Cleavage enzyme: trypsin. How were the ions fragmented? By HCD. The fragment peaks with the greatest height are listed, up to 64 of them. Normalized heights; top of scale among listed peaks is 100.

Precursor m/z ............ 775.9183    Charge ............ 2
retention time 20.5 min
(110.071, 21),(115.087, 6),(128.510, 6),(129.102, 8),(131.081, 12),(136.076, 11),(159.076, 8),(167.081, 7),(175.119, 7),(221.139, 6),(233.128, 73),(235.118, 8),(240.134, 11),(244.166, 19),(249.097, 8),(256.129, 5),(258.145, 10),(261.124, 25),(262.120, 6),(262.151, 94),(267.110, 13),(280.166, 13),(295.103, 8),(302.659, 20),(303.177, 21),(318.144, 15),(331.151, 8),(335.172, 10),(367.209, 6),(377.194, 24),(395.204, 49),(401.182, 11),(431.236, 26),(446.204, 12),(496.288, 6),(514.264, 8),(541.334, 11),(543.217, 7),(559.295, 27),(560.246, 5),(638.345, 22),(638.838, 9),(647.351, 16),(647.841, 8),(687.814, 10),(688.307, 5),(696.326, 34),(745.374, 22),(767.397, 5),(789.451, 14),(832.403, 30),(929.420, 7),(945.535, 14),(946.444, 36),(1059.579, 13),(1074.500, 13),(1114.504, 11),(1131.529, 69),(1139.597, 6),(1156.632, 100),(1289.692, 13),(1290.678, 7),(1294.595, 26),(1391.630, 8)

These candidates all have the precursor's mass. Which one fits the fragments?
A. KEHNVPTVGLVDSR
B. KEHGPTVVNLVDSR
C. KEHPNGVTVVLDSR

KEHPNGVTVVLDSR (C). b and y ions that find a matching peak: 7 for A, 7 for B and 10 for C.

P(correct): 0.99
Assigned peaks: 110.071 = Imm-H, 175.119 = y1, 240.134 = b2-H2O, 258.145 = b2, 262.151 = y2, 367.209 = a3, 377.194 = b3-H2O, 395.204 = b3, 638.345 = y12-H2O 2+, 638.838 = y12-NH3 2+, 647.351 = y12 2+, 767.397 = precursor-NH3 2+, 789.451 = y7, 945.535 = y9, 1059.579 = y10, 1139.597 = y11-NH3, 1156.632 = y11, 1289.692 = b12
Another precursor seems to contribute: SAPYGQNSWQQRQ [z=2] - 159.076 = b2, 256.129 = b3, 303.177 = y2, 431.236 = y3, 559.295 = y4, 745.374 = y5, 832.403 = y6, 946.444 = y7, 1131.529 = y9, 1294.595 = y10